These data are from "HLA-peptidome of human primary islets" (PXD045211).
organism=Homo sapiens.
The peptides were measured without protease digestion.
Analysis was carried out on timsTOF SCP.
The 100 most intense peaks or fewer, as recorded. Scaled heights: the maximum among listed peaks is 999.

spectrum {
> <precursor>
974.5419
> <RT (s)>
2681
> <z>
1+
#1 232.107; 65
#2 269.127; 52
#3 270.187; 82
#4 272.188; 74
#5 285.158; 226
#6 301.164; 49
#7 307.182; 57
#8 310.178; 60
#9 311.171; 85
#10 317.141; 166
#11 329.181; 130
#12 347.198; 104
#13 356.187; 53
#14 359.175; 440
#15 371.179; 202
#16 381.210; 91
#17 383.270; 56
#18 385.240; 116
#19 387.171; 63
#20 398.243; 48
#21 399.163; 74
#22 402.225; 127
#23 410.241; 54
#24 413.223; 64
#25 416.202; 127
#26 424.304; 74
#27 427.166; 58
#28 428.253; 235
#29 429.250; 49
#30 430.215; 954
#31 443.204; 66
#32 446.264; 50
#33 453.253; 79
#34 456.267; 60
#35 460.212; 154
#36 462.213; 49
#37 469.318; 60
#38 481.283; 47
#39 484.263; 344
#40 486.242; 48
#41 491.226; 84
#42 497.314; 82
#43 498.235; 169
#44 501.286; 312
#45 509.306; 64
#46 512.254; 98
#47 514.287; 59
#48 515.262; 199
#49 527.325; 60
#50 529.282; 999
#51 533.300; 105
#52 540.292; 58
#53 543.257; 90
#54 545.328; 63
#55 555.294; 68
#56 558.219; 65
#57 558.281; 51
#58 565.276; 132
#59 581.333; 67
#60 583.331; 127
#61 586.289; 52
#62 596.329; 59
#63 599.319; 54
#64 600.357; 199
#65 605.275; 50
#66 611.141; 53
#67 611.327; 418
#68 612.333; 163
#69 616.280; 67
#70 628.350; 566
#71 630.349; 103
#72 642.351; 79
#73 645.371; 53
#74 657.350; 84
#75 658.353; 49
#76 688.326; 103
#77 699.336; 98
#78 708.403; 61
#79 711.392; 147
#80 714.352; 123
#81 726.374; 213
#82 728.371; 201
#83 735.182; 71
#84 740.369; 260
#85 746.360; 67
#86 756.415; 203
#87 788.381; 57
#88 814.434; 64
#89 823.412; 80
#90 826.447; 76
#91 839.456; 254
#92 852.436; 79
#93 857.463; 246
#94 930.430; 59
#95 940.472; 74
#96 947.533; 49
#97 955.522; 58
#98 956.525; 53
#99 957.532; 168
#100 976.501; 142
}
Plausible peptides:
- LMNAVVQTV | 99%
Modifications: none | Elemental formula: C42H75N11O13S | Calculated monoisotopic mass: 973.5267 Da | Precursor mass error: +8.2 ppm | Explained intensity: 49% | Cleavages seen: 6 of 8 | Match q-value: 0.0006 | Precursor neutral mass: 973.535 Da
Ion assignments: internal-AVV at 270.187 | internal-NAV at 285.158 | y3-H2O at 329.181 | y3 at 347.198 | b3 at 359.175 | internal-AVVQ at 398.243 | a4 at 402.225 | internal-MNAV at 416.202 | y4-H2O at 428.253 | y4-H2O 13C at 429.250 | b4 at 430.215 | y4 at 446.264 | a5 at 501.286 | b5-NH3 at 512.254 | y5-H2O at 527.325 | b5 at 529.282 | y5 at 545.328 | a6 at 600.357 | b6-NH3 at 611.327 | b6-NH3 13C at 612.333 | b6 at 628.350 | b7 at 756.415 | b8-H2O at 839.456 | b8 at 857.463 | precursor-NH3 at 957.532